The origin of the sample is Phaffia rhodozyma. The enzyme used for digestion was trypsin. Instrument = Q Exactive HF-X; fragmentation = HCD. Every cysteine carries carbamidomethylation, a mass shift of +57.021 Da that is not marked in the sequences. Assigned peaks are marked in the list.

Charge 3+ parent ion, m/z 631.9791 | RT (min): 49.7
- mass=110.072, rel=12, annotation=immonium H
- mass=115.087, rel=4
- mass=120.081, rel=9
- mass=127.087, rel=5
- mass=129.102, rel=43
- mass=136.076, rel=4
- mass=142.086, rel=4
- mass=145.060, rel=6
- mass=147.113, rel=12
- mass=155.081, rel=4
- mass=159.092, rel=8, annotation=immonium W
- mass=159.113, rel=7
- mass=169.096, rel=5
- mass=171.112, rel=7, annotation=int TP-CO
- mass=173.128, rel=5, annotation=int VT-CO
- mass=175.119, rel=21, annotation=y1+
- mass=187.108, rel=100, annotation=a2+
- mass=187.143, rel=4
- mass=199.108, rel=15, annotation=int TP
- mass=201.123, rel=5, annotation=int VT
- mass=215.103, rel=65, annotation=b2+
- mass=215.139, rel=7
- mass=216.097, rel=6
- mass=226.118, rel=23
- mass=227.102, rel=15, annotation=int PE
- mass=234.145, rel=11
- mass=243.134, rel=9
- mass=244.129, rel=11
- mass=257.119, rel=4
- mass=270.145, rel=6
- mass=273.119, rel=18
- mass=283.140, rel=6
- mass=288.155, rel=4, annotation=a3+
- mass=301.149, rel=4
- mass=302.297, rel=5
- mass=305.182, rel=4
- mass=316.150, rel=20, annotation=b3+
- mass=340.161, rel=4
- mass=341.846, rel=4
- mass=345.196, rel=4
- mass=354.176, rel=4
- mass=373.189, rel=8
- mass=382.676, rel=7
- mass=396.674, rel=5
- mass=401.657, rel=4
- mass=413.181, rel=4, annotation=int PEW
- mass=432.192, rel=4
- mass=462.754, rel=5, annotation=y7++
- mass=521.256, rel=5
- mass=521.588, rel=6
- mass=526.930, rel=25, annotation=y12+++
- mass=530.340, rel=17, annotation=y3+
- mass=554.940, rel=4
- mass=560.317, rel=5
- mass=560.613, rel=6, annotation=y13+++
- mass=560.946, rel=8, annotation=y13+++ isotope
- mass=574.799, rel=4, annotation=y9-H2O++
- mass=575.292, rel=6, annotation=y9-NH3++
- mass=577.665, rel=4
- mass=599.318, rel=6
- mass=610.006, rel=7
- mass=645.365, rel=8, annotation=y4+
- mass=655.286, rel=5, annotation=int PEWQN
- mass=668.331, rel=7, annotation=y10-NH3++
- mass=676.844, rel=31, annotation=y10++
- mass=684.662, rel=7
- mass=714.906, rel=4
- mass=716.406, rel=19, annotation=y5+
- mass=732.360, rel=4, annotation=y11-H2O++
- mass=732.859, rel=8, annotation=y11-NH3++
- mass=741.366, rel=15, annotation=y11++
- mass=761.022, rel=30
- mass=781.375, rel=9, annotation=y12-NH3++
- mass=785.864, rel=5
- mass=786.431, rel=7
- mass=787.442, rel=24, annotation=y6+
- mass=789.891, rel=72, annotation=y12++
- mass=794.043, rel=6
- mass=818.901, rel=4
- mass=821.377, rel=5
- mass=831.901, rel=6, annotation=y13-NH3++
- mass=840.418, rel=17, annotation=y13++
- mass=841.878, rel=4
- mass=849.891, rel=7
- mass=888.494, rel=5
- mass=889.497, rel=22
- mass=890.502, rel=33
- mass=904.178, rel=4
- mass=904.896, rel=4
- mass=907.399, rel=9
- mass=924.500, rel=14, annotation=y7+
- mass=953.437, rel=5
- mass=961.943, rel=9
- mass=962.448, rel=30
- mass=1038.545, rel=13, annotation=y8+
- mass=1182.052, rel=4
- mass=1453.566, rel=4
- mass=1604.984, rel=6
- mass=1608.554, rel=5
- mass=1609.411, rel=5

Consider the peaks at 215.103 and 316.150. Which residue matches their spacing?
For a gap of 101.047, the match is threonine (T), with residue mass 101.048.

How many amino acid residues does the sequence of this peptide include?
Peptide length = 15 residues.

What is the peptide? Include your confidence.
DVTPEWQNHAADLK[GG]R (confidence 99%)